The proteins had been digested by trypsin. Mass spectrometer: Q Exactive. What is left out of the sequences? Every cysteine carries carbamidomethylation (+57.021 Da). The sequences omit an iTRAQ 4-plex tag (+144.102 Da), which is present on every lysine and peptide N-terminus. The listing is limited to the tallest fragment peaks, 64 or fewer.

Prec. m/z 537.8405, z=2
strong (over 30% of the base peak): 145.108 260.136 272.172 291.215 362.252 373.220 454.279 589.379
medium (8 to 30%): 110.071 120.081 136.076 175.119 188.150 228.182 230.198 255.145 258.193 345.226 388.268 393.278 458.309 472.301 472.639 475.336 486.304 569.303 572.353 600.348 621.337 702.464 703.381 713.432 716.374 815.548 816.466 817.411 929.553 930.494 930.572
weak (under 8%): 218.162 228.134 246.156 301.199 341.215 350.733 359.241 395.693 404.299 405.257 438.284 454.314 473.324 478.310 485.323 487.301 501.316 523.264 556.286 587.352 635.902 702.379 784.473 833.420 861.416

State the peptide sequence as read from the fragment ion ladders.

The precursor ion (m/z 537.8405, charge 2+) has a neutral mass of 1073.666 Da.

In the y series, reading runs from the C-terminus and begins at water plus a proton (19.018):
y1 291.215: +272.197 = K(+144.10)
y2 362.252: +71.037 = A
y3 475.336: +113.084 = L/I
y4 589.379: +114.043 = N
y5 702.464: +113.085 = L/I
y6 815.548: +113.084 = L/I
Subtracting the last y ion from MH+: 259.13 = D with the terminal +144.10

b ladder as read from the N-terminus, with a proton (1.007) as the base:
b1 260.136: +259.129 = D with the terminal +144.10
b2 373.220: +113.084 = L/I
b3 486.304: +113.084 = L/I
b4 600.348: +114.044 = N
b5 713.432: +113.084 = L/I
b6 784.473: +71.041 = A
Step from the final b ion to the whole peptide (MH+ - H2O): 272.19 = K(+144.10)

With a calculated mass of 1073.669 Da, DLINLAK is the matched peptide. The mass differences alone cannot distinguish L from I.

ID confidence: 0.99
Identified fragments:
ion	m/z
tag ion	145.108
int. IN	228.134
b1	260.136
y1	291.215
a2	345.226
y2	362.252
b2	373.220
a3	458.309
y3	475.336
b3	486.304
y4-NH3	572.353
y4	589.379
b4	600.348
y5	702.464
b5	713.432
b6	784.473
y6	815.548